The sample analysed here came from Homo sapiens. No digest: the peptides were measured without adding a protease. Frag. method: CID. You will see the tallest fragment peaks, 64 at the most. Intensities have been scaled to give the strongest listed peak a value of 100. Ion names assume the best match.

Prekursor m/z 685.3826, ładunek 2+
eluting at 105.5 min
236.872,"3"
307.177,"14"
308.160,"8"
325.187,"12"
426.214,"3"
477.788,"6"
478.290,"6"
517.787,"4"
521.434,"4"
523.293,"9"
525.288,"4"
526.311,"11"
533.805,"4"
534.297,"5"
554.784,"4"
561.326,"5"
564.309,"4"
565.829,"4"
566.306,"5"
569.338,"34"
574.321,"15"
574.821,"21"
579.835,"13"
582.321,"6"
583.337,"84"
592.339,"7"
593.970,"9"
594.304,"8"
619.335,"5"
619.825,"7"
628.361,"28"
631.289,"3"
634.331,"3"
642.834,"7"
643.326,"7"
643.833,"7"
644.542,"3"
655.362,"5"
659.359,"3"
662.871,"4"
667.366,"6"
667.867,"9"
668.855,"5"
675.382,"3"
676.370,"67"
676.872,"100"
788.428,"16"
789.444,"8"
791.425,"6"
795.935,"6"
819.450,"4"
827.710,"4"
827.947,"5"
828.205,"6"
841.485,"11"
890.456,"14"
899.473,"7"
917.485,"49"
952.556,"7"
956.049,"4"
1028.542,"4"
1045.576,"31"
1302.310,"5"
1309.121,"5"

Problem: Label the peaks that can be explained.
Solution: precursor-NH3++ 676.872; b10++ 583.337; y7+ 917.485; y8+ 1045.576; y10++ 628.361; b10-NH3++ 574.821; b3-H2O+ 307.177; y9++ 579.835; b3+ 325.187; y8++ 523.293; b3-NH3+ 308.160; y7-H2O+ 899.473; b8+ 952.556; b5+ 582.321; b9-NH3++ 525.288; y8-NH3+ 1028.542; b9++ 533.805; b5-H2O+ 564.309

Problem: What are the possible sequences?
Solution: NPLKETLRNVW [99%]

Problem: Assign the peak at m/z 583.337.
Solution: m/z 583.337 is assigned as b10++, that is, the first 10 residues (NPLKETLRNV), charge 2+.

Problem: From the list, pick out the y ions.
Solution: y7, y8, y9 and y10.

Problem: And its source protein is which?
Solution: Coagulation factor XIII A chain (F13A1, P00488), residues 655 to 665.

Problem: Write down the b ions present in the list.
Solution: b3, b5, b8, b9 and b10.